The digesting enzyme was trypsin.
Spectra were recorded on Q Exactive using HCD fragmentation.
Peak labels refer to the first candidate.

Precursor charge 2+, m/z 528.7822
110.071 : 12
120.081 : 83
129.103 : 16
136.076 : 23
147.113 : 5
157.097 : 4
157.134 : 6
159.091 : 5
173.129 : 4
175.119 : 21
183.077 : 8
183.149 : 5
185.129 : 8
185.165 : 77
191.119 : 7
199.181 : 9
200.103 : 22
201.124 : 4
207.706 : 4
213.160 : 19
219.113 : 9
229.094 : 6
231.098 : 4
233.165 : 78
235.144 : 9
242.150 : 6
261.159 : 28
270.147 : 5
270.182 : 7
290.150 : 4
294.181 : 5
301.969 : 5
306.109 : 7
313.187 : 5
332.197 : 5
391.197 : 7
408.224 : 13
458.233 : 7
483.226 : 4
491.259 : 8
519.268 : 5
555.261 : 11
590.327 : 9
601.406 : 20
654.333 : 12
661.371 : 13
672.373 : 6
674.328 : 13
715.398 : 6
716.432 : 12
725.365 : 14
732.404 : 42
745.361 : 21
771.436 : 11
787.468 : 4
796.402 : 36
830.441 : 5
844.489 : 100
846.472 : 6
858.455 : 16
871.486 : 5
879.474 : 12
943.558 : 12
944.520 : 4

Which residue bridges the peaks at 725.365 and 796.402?
Measured gap 71.037 versus residue mass 71.037: a match to alanine (A).

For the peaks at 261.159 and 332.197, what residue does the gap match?
A difference of 71.038 is observed; it matches alanine (A), residue mass 71.037.

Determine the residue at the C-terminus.
The residue is lysine (K).

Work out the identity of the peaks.
120.081	F immonium
129.103	y1-18
147.113	y1
233.165	a2
242.150	int AAV
261.159	b2
290.150	int FAA
294.181	y2
332.197	b3
391.197	y3-17
408.224	y3
491.259	y4-64
555.261	y4
590.327	y5-64
654.333	y5
661.371	y6-64
725.365	y6
732.404	y7-64
745.361	b7-18
796.402	y7
879.474	y8-64

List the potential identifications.
1) IFAAVM(ox)NFK (prob. 0.99)
Likely interfering peptide: IVGADTIIVR (2+), giving y1 175.119, b2 213.160, b3 270.182, y5 601.406, y6 716.432, y7 787.468, y8 844.489, y9 943.558